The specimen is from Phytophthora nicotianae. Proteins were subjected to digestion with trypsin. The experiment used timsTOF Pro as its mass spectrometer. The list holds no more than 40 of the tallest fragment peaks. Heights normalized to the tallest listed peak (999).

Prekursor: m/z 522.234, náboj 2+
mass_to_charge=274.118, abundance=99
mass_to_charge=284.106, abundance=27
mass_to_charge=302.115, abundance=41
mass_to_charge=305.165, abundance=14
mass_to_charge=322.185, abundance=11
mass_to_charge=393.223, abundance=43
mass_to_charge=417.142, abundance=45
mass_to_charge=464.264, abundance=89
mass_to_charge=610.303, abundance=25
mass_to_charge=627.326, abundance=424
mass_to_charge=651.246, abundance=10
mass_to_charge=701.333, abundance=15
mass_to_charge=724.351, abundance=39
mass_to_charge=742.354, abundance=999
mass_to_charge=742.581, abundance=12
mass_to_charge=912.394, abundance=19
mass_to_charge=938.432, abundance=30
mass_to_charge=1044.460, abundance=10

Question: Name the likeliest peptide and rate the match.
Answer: DWDYAAFR
Match confidence: confident, 99%
Not ruled out: none

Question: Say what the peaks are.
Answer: 742.354 [y6] | 627.326 [y5] | 274.118 [a2] | 464.264 [y4] | 417.142 [b3] | 393.223 [y3] | 302.115 [b2] | 724.351 [y6-H2O] | 284.106 [b2-H2O] | 610.303 [y5-NH3] | 305.165 [y2-NH3] | 322.185 [y2] | 651.246 [b5]

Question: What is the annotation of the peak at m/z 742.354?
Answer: The signal at m/z 742.354 is annotated y6: the last 6 residues (DYAAFR), charge 1+.

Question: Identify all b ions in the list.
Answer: b2, b3 and b5.

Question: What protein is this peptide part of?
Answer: Serine hydroxymethyltransferase (L914_03645, W2HF16), residues 197 to 204 (not unique: other genes encoding it, 2).

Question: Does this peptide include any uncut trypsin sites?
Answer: Count: 0.